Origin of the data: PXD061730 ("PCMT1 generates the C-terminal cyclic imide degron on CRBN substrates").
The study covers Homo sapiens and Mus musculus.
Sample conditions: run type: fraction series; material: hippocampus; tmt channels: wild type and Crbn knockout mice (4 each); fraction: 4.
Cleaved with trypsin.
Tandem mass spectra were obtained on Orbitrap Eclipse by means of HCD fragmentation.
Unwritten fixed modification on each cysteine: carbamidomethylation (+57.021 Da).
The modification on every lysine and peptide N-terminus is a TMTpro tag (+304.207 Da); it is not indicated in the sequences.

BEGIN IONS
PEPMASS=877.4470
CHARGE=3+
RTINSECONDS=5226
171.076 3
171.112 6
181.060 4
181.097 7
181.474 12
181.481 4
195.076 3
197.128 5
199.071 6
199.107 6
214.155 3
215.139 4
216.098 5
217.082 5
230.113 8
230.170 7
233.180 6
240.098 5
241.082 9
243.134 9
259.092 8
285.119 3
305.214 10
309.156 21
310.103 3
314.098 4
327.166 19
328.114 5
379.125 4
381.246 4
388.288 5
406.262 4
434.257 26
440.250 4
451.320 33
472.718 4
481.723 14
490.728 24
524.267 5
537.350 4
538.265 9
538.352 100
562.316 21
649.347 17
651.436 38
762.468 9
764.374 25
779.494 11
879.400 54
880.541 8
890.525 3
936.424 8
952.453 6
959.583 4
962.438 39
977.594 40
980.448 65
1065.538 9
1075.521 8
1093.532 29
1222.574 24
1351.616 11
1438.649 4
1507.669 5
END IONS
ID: EQSDDTLEESSQPTQISK [almost certain, 99%]
Modified residues: only the fixed ones; Theoretical neutral mass: 2629.3216 Da; Precursor error: -0.9 ppm; Intensity explained: 83%; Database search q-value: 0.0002; Species: Mus musculus; Observed mass: 2629.319 Da; Residues the ladder does not order: S11-Q12
Assignments:
171.112,internal PT-28
181.097,internal PT-18
197.128,internal TL-18
199.071,internal DT-18
199.107,internal PT
215.139,internal TL
216.098,internal QS
217.082,internal DT
230.113,internal TQ
241.082,internal EE-18
243.134,internal LE
259.092,internal EE
305.214,intact tag
309.156,internal QPT-18
327.166,internal QPT
381.246,y4-18^2
406.262,a1
434.257,b1
440.250,internal PTQI
451.320,y1
538.352,y2
562.316,b2
649.347,b3
651.436,y3
762.468,y4-17
764.374,b4
779.494,y4
879.400,b5
880.541,y5
952.453,a6
959.583,y6-18
962.438,b6-18
977.594,y6
980.448,b6
1065.538,a7
1075.521,b7-18
1093.532,b7
1222.574,b8
1351.616,b9
1438.649,b10
1507.669,b11-18